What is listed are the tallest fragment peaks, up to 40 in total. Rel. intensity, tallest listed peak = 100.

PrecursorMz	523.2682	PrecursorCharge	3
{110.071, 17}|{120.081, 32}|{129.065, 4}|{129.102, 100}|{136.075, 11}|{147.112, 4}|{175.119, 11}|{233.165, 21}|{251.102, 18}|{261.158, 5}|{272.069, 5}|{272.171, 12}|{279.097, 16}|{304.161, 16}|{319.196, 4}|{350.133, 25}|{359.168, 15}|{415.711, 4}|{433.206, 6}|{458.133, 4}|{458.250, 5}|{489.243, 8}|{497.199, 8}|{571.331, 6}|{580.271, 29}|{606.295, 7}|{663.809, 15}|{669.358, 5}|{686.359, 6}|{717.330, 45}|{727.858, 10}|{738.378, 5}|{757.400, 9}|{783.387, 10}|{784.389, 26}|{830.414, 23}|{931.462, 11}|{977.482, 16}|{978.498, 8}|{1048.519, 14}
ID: IKDYAFIHFEER, 0.99
Mods: none | Formula: C74H106N18O20 | Theoretical neutral mass: 1566.7831 Da | Matched intensity: 63% | Bond coverage: 11 of 11 | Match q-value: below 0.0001 | Neutral mass: 1566.783 Da
Fragment assignments:
{110.071, 17} imm. H|{120.081, 32} imm. F|{129.065, 4} ?|{129.102, 100} ?|{136.075, 11} imm. Y|{147.112, 4} ?|{175.119, 11} y1|{233.165, 21} int. FI-28|{251.102, 18} int. DY-28|{261.158, 5} int. FI|{272.069, 5} ?|{272.171, 12} ?|{279.097, 16} int. DY|{304.161, 16} y2|{319.196, 4} ?|{350.133, 25} int. DYA|{359.168, 15} y5^2|{415.711, 4} y6^2|{433.206, 6} y3|{458.133, 4} ?|{458.250, 5} ?|{489.243, 8} y7^2|{497.199, 8} int. DYAF|{571.331, 6} ?|{580.271, 29} y4|{606.295, 7} y9^2|{663.809, 15} y10^2|{669.358, 5} ?|{686.359, 6} ?|{717.330, 45} y5|{727.858, 10} y11^2|{738.378, 5} b6|{757.400, 9} ?|{783.387, 10} ?|{784.389, 26} ?|{830.414, 23} y6|{931.462, 11} ?|{977.482, 16} y7|{978.498, 8} ?|{1048.519, 14} y8

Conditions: Source organism: Nasonia vitripennis. Protease for the digest: trypsin. Measurements were performed with Q Exactive HF as the instrument.